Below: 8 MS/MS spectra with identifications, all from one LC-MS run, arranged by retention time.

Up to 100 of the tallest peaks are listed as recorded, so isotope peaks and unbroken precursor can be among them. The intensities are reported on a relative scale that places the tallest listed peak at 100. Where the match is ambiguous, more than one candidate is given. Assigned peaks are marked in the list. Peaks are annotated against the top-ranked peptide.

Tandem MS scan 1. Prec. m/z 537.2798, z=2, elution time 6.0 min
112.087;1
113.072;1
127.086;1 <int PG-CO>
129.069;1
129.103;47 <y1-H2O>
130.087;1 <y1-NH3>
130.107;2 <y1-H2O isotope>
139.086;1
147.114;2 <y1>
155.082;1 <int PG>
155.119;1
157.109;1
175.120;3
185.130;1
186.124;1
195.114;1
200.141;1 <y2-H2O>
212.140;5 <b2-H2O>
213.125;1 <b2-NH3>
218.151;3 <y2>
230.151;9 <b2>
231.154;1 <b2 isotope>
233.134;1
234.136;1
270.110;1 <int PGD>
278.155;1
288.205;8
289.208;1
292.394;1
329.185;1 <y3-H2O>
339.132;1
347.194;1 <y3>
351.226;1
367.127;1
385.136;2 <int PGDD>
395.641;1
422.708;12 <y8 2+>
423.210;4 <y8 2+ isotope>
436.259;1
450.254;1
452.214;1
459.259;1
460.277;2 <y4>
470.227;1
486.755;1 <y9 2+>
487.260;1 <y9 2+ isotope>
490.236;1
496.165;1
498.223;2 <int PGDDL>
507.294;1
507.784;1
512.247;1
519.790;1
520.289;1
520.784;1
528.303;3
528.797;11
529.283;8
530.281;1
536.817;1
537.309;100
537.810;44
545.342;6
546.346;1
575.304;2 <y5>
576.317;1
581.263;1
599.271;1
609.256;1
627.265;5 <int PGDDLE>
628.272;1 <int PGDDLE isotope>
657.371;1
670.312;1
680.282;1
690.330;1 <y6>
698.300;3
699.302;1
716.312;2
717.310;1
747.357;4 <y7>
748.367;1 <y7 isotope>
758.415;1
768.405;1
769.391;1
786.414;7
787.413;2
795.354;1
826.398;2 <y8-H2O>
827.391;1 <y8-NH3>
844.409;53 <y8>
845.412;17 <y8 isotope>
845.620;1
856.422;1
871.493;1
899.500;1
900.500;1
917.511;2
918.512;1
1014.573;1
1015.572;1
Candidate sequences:
1) TKPGDDLEAK, 0.99
Precursor error: +4.6 ppm; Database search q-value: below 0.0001

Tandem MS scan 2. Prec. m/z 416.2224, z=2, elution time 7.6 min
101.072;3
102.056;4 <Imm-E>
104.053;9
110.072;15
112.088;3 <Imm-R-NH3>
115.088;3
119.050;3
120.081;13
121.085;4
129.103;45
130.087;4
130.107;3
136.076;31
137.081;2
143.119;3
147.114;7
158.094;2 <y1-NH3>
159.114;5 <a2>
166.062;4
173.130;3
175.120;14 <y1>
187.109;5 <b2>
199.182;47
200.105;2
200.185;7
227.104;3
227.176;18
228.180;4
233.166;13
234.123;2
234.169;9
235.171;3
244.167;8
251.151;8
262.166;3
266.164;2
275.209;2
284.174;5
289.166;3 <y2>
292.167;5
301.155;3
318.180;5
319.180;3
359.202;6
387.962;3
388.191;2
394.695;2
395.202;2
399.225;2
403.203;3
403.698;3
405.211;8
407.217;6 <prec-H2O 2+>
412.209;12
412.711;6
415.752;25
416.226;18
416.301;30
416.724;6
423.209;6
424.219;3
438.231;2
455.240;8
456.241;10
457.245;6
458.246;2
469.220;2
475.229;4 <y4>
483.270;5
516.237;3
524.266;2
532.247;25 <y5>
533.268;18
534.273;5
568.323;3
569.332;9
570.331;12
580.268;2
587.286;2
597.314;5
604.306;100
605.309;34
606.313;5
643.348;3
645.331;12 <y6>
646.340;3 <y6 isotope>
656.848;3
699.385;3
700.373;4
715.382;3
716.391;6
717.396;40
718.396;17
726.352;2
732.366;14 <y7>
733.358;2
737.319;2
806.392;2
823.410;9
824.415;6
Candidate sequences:
1) VSIGGENR, 0.90
Precursor error: +6.7 ppm; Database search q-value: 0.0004

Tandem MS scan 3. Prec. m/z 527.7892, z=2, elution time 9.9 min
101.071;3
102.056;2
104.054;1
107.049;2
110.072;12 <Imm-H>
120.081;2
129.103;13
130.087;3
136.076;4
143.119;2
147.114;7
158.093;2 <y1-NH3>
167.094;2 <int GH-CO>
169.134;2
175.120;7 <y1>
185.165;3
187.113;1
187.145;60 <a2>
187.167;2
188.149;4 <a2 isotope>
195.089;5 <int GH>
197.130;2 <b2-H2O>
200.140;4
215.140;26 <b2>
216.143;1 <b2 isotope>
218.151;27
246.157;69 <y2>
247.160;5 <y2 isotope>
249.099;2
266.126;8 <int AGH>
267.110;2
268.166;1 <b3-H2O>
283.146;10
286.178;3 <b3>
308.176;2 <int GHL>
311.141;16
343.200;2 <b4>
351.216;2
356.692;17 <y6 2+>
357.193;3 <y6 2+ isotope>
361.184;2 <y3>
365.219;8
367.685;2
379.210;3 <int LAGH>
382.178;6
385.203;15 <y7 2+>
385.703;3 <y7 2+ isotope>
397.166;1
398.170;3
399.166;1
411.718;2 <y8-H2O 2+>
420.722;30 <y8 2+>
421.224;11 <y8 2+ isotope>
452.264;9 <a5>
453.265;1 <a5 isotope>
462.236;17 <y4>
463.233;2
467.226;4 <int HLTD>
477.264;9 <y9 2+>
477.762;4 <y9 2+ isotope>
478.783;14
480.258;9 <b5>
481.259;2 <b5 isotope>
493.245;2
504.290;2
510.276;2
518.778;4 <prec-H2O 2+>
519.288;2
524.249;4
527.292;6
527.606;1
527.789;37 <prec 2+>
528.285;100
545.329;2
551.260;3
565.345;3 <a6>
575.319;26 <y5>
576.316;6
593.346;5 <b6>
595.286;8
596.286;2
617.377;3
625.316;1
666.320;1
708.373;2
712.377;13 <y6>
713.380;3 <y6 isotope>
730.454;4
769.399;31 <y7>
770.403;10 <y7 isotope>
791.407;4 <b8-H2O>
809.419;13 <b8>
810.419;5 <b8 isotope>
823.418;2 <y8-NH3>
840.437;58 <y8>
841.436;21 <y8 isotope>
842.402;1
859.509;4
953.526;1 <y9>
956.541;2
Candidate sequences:
1) TLAGHLTDAR, 0.99
Precursor error: +6.8 ppm; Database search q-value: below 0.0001

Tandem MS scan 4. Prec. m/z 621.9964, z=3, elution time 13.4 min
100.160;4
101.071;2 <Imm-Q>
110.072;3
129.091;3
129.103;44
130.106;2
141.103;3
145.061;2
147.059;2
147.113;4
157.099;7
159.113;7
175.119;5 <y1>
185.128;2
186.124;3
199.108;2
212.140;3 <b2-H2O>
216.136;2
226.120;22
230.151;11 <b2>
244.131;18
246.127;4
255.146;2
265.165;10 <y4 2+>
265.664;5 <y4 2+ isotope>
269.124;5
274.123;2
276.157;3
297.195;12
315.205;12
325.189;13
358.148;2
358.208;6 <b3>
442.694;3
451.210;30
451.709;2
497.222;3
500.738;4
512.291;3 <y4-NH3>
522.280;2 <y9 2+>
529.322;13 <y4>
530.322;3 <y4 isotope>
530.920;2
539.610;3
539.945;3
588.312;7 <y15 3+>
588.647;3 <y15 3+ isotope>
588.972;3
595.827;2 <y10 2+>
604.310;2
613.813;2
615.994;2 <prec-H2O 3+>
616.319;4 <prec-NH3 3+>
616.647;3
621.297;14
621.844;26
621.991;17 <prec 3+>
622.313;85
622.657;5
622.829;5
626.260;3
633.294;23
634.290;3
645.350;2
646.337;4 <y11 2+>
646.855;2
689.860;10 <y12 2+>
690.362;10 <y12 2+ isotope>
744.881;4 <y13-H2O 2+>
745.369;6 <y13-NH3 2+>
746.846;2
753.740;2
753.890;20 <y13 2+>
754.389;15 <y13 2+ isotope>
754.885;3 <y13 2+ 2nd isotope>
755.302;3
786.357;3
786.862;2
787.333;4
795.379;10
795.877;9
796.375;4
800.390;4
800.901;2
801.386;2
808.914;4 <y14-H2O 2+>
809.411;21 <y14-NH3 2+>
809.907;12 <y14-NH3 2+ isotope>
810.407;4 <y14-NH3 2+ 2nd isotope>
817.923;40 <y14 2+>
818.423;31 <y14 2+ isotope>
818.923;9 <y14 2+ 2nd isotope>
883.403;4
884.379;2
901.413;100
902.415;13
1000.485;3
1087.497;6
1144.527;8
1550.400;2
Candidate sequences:
1) TKQQSTFQALSDPTRR, 0.99
Precursor error: +4.0 ppm; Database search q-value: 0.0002

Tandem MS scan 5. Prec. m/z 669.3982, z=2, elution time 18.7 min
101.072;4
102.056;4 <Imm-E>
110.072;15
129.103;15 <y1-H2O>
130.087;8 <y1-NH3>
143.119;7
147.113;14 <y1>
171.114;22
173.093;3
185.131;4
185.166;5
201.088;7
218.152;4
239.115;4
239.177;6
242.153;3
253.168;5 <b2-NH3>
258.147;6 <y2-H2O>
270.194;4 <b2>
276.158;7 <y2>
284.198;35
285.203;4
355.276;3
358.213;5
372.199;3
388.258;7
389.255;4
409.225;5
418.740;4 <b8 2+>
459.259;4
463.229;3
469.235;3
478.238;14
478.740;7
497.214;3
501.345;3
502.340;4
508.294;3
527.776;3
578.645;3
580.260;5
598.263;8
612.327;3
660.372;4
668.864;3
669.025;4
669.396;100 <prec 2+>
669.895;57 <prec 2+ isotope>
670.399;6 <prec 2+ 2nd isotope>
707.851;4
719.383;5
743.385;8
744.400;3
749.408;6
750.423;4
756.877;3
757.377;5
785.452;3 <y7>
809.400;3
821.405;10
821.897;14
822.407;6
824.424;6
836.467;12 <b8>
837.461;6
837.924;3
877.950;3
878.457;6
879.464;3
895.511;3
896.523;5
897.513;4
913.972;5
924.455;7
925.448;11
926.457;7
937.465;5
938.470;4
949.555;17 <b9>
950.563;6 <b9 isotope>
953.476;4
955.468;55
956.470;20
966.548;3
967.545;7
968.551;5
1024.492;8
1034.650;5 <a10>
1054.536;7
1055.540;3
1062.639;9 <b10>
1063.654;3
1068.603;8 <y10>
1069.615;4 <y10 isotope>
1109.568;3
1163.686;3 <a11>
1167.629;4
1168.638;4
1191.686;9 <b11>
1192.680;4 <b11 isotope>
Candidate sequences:
1) IRPVSPGELIEK, 0.99
Precursor error: +7.8 ppm; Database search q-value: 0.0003
Probable co-eluting peptide: VATHVTEADIAEQHIGIAK, 3+, precursor 668.36. Ions: 171.114 = b2, 218.152 = y2, 388.258 = y4, 409.225 = b4, 501.345 = y5, 508.294 = b5, 895.511 = y8, 924.455 = b9, 966.548 = y9

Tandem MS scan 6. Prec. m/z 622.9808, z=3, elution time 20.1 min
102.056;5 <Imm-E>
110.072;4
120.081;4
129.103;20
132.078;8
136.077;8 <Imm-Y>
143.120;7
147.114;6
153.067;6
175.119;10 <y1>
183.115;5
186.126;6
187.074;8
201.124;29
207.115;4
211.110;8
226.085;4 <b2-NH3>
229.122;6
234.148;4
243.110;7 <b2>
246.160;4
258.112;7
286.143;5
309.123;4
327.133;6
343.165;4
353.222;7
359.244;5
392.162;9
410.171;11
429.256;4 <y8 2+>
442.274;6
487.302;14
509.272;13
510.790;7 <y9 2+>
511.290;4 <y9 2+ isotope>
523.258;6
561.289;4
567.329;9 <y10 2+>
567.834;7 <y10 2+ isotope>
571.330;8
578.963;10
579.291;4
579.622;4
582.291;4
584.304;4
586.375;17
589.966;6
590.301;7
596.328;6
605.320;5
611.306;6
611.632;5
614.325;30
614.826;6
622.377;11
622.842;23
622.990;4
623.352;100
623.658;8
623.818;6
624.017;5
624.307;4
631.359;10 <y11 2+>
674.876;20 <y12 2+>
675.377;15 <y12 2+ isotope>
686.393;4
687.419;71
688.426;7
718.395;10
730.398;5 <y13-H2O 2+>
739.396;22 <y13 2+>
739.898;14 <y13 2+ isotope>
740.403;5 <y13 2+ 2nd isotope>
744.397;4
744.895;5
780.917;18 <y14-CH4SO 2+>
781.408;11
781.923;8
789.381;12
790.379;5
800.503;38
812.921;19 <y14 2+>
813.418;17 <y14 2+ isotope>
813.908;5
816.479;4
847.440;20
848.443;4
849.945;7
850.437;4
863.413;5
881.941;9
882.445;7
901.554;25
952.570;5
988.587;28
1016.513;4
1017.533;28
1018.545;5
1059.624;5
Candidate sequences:
1) NQM[Oxidation]ESQLYALDRAGVR, 0.99
Precursor error: +8.1 ppm; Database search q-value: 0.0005
Probable co-eluting peptide: EGASTITVQLAR, 2+, precursor 623.35. Ions: 187.074 = b2, 246.160 = y2, 258.112 = b3, 359.244 = y3, 487.302 = y4, 586.375 = y5, 687.419 = y6, 800.503 = y7, 901.554 = y8, 988.587 = y9, 1059.624 = y10

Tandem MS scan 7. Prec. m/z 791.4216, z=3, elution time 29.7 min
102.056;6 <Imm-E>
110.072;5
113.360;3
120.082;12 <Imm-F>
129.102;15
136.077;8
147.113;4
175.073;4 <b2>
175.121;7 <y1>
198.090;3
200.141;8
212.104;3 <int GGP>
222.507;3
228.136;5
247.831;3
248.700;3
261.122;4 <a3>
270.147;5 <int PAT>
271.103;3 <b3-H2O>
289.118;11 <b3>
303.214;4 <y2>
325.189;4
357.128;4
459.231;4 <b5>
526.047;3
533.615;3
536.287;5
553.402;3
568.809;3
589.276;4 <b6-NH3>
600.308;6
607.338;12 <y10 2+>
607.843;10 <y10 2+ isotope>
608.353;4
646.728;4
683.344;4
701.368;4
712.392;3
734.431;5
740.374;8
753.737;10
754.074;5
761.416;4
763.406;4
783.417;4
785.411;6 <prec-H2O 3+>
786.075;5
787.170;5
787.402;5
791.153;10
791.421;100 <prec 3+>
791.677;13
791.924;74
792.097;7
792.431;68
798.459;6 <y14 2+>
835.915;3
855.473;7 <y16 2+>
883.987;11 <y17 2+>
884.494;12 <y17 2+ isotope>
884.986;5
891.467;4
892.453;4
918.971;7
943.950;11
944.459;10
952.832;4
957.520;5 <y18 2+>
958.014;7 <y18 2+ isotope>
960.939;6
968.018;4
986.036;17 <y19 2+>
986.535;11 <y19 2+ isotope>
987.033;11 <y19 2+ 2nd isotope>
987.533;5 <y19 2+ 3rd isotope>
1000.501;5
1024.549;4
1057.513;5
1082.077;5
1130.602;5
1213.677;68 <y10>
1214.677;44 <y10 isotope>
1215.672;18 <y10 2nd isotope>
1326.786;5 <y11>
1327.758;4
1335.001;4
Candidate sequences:
1) SSNLGFGGGPATIPLMQNEVVKR, 0.90
Precursor error: +4.7 ppm; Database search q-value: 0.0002

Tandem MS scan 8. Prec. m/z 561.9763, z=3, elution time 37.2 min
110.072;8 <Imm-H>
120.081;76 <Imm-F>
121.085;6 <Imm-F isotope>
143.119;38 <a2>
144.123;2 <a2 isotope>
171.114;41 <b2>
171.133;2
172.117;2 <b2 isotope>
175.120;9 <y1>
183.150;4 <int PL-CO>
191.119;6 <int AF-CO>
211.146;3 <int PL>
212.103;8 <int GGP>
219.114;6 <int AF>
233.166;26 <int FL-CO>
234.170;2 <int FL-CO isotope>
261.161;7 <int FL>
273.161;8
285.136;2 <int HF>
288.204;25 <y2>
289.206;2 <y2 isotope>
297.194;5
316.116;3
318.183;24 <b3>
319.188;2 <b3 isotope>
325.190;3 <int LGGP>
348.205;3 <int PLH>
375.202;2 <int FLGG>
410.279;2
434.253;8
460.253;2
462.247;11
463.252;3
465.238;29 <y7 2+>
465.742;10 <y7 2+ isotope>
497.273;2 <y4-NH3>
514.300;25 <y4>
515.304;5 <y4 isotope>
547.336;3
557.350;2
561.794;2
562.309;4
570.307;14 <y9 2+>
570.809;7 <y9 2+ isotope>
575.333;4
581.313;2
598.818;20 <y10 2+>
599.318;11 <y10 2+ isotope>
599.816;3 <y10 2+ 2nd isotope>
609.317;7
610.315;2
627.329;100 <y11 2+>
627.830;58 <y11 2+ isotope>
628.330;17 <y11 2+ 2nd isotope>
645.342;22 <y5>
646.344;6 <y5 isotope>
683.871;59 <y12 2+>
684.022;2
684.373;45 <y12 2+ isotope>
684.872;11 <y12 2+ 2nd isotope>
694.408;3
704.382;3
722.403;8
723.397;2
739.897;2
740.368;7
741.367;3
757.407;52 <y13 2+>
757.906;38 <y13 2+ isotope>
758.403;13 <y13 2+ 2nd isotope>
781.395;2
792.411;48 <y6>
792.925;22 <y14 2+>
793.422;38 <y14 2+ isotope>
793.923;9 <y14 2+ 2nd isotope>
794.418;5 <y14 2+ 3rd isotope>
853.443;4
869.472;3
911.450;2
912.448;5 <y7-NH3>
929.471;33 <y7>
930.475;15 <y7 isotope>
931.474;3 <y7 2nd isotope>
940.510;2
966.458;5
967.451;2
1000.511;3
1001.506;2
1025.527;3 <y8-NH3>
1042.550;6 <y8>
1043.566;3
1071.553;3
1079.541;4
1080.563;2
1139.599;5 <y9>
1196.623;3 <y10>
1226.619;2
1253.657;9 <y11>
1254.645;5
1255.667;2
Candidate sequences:
1) VAFLGGPLHFMPELR, 0.99
Precursor error: +6.2 ppm; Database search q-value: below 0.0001

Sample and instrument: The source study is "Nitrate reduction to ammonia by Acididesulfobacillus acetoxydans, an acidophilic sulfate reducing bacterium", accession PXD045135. Taxonomy: Acididesulfobacillus acetoxydans. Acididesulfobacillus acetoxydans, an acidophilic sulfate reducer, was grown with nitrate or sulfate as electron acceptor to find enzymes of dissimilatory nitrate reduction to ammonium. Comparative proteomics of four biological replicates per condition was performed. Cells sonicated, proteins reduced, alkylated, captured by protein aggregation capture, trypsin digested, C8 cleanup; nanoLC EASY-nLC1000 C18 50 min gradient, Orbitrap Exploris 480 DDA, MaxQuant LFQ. The proteins were cleaved with trypsin. Spectra were recorded on Orbitrap Exploris 480 using HCD fragmentation.